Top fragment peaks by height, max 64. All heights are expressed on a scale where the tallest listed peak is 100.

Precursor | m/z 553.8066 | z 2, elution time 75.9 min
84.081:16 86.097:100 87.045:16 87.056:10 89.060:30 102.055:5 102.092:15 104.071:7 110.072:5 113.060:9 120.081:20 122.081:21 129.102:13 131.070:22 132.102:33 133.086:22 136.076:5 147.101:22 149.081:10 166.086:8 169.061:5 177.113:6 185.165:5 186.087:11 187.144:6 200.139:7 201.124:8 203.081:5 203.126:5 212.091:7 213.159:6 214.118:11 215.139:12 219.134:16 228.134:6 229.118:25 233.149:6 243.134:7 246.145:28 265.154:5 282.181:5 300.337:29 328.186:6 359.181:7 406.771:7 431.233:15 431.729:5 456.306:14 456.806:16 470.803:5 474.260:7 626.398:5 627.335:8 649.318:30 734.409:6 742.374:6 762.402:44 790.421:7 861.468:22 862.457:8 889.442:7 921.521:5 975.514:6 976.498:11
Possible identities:
- KEEYVIVNL (0.99)
Molecular formula: C51H83N11O16 | Calculated monoisotopic mass: 1105.6019 Da | Mass error: -3.0 ppm | Backbone bonds with an ion: 4 of 8 | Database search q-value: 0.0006 | Taxon: Homo sapiens | Precursor neutral mass: 1105.599 Da | Residues the ladder does not order: K1-V5
Ion assignments:
  132.10 y_1
  246.15 y_2
  649.32 b_5
  762.40 b_6
  861.47 b_7
  975.51 b_8
  228.13 y_2-H2O
  229.12 y_2-NH3
  328.19 y_3-NH3
  734.41 a_6
  84.08 imm. K-NH3
  86.10 imm. L/I
  87.06 imm. N
  102.06 imm. E
  136.08 imm. Y

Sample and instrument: The sample was sourced from Homo sapiens. The experiment did not involve protease digestion of the sample. MS2 spectra: HCD, acquired on Q Exactive.